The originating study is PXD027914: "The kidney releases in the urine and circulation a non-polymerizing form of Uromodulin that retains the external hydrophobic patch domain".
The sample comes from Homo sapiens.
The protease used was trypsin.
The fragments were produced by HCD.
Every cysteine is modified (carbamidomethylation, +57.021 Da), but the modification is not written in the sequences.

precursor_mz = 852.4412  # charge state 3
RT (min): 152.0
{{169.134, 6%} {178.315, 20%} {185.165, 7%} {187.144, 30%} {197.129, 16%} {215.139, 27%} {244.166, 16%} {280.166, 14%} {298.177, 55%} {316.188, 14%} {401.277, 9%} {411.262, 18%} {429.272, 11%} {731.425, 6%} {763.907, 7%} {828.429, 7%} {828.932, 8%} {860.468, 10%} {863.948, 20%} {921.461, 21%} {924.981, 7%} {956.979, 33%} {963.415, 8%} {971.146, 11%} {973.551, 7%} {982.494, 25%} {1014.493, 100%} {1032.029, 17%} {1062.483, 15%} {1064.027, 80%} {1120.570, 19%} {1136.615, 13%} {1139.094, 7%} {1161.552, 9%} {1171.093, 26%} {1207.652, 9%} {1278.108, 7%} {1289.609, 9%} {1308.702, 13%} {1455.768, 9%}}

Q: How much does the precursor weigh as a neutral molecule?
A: M = (m/z − 1.00728) × 3 = 2554.302 Da.

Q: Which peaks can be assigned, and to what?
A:
a2	187.144
b2-H2O	197.129
b2	215.139
y2	244.166
b3-H2O	298.177
b3	316.188
a4	401.277
b4-H2O	411.262
b4	429.272
y6	731.425
y13^2	763.907
y14^2	828.429
y14^2+i	828.932
y7	860.468
y15^2	863.948
y16^2	921.461
y17-CH4SO^2	924.981
y17^2	956.979
y8	973.551
y18-CH4SO^2	982.494
y18^2	1014.493
y19-CH4SO^2	1032.029
y19^2	1064.027
y20^2	1120.570
y9	1136.615
y21-CH4SO^2	1139.094
y21^2	1171.093
y10	1207.652
y11	1308.702
y12	1455.768

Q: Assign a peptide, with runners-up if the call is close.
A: LTTLVDADAEAFTAYLEAM[+15.9949]RLPK
Probability: 99%
Next best: none found

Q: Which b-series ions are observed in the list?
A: b2, b3 and b4.

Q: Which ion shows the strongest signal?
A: What appears at m/z 1014.493 is y18^2, namely the last 18 residues (DADAEAFTAYLEAMRLPK), charge 2+.

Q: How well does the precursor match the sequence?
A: Error +1.1 ppm vs. calculated m/z 852.4402.